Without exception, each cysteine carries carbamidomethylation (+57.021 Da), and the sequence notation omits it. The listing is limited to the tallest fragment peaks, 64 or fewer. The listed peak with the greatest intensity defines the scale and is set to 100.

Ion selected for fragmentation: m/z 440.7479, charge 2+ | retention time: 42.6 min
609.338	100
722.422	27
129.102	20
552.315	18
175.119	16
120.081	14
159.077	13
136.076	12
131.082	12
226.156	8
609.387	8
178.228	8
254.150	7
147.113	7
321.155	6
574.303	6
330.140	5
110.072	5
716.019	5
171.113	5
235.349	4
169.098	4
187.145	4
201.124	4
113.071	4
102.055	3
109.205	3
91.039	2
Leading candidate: GTIGITYR (0.99)
Mods: none
Chemical formula: C39H65N11O12
Monoisotopic mass: 879.4814 Da
Mass error: -0.2 ppm
Intensity explained: 66%
Bond coverage: 4 of 7
Protein match: DNA-directed RNA polymerase subunit beta (PBANKA_0312400, A0A509AK81)
Taxon: Plasmodium berghei
Order taken from the database: G1-T2, I5-Y7
Interpreted peaks:
* 131.08 = a2
* 136.08 = imm. Y
* 159.08 = b2
* 171.11 = internal-IG
* 175.12 = y1
* 254.15 = b3-H2O
* 321.16 = y2-NH3
* 552.32 = y4
* 609.34 = y5
* 722.42 = y6

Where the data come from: The material is from Plasmodium berghei ANKA. Conditions of this sample: strain: ANKA. Proteins were proteolysed with trypsin. Spectra were acquired on Orbitrap Fusion Lumos.